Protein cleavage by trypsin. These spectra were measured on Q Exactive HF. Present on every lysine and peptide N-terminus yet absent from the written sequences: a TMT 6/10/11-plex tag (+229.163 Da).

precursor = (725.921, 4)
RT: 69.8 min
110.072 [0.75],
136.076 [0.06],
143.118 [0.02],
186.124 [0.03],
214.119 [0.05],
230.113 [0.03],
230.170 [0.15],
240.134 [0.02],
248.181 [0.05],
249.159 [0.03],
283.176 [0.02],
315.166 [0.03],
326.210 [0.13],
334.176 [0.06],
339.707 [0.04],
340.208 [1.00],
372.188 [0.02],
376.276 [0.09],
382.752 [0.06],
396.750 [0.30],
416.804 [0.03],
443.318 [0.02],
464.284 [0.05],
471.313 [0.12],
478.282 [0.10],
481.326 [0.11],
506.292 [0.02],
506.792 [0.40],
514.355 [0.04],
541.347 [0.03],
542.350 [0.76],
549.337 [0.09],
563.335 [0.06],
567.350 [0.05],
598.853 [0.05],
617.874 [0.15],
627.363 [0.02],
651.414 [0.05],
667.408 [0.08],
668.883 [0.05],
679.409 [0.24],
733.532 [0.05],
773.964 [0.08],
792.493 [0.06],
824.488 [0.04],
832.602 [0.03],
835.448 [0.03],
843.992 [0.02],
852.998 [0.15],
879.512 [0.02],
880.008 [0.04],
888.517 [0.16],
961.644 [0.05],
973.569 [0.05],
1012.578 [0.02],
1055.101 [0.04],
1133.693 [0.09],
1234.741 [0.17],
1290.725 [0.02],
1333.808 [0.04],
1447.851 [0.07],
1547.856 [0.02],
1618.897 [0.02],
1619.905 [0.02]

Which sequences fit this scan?
AGLAHLYGIAGTVNVTGDEVKK
How sure: 99%
Next best: n/a

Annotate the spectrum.
* 376.276 = y1
* 733.532 = y2
* 832.602 = y3
* 416.804 = y3^2
* 961.644 = y4
* 481.326 = y4^2
* 1133.693 = y6
* 567.350 = y6^2
* 1234.741 = y7
* 617.874 = y7^2
* 1333.808 = y8
* 667.408 = y8^2
* 1447.851 = y9
* 773.964 = y10^2
* 824.488 = y11^2
* 852.998 = y12^2
* 888.517 = y13^2
* 973.569 = y15^2
* 1055.101 = y16^2
* 471.313 = b3
* 542.350 = b4
* 679.409 = b5
* 340.208 = b5^2
* 792.493 = b6
* 396.750 = b6^2
* 478.282 = b7^2
* 1012.578 = b8
* 506.792 = b8^2
* 563.335 = b9^2
* 598.853 = b10^2
* 627.363 = b11^2
* 843.992 = y12-H2O^2
* 879.512 = y13-H2O^2
* 880.008 = y13-NH3^2
* 668.883 = b12-H2O^2
* 443.318 = a3
* 514.355 = a4
* 651.414 = a5
* 186.124 = VN-CO internal
* 214.119 = VN internal
* 230.113 = AGT internal
* 315.166 = TVN internal
* 334.176 = LYG internal
* 372.188 = GTVN internal
* 110.072 = imm. H
* 136.076 = imm. Y
* 230.170 = cleaved tag

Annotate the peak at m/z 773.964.
What appears at m/z 773.964 is y10^2, namely the last 10 residues (VNVTGDEVKK), charge 2+.

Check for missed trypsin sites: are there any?
1 left uncut: after K21.

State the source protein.
Fructose-1,6-bisphosphatase isozyme 2 (FBP2, F6YTD3), residues 52 to 73 (other genes whose proteins hold it: 1).